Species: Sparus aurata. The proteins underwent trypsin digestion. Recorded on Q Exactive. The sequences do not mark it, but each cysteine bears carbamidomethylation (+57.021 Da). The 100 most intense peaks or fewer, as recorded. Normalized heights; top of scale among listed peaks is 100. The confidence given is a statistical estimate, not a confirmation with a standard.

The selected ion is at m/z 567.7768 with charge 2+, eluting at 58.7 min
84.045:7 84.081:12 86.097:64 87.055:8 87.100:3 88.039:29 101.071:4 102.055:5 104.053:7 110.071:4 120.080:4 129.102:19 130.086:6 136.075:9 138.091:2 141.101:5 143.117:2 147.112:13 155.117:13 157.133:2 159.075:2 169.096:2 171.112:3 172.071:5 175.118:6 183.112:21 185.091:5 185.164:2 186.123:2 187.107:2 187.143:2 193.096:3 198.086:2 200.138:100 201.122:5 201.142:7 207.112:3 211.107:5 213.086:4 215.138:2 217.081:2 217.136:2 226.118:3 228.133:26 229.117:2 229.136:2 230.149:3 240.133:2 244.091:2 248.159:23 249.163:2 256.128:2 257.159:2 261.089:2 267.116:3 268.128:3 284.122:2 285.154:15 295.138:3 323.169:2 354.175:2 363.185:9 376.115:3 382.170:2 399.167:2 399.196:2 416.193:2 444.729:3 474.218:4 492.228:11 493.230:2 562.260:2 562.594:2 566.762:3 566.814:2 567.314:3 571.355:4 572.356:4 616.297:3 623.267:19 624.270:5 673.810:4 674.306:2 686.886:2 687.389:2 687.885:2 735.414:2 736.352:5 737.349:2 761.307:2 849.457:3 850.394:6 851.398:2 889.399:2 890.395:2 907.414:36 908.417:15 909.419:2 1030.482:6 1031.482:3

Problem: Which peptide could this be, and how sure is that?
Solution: NLGNIMEDTK
Match probability: 0.99

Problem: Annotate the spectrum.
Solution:
* 147.112 = y1
* 248.159 = y2
* 363.185 = y3
* 492.228 = y4
* 623.267 = y5
* 736.352 = y6
* 850.394 = y7
* 907.414 = y8
* 228.133 = b2
* 285.154 = b3
* 399.196 = b4
* 129.102 = y1-H2O
* 130.086 = y1-NH3
* 230.149 = y2-H2O
* 474.218 = y4-H2O
* 889.399 = y8-H2O
* 890.395 = y8-NH3
* 211.107 = b2-NH3
* 268.128 = b3-NH3
* 382.170 = b4-NH3
* 87.055 = a1
* 200.138 = a2
* 257.159 = a3
* 143.117 = internal LG-CO
* 171.112 = internal LG
* 172.071 = internal GN
* 217.081 = internal DT
* 261.089 = internal ME
* 376.115 = internal MED
* 416.193 = internal GNIM
* 84.045 = imm. E-H2O
* 84.081 = imm. K-NH3
* 86.097 = imm. L/I
* 88.039 = imm. D
* 102.055 = imm. E
* 104.053 = imm. M
* 87.100 = imm. L/I M+1
* 201.142 = a2 M+1
* 229.136 = b2 M+1
* 249.163 = y2 M+1
* 493.230 = y4 M+1
* 624.270 = y5 M+1
* 737.349 = y6 M+1
* 851.398 = y7 M+1
* 908.417 = y8 M+1
* 909.419 = y8 M+2

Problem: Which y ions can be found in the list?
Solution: y1, y2, y3, y4, y5, y6, y7 and y8.